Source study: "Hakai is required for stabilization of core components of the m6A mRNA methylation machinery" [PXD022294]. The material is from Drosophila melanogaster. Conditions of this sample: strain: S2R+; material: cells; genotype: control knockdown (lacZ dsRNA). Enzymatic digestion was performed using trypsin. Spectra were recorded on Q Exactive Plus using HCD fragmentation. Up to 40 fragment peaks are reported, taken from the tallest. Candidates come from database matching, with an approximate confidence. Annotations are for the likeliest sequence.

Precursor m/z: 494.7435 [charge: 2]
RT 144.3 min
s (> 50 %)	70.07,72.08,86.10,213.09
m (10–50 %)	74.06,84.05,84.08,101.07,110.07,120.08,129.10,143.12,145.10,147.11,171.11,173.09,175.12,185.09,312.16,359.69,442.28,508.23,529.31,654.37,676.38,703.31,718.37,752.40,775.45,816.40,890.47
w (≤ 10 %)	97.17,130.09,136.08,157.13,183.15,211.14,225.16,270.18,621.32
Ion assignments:
147.11 → y1 +K
703.31 → y5
816.40 → y6 +L
173.09 → b2 +TA
129.10 → y1-H2O
130.09 → y1-NH3
752.40 → y6-CH4SO
74.06 → a1
145.10 → a2
84.08 → imm K-NH3
86.10 → imm L/I
120.08 → imm F
ID: TALN(+0.98)M(+15.99)FFK (prob. 0.50)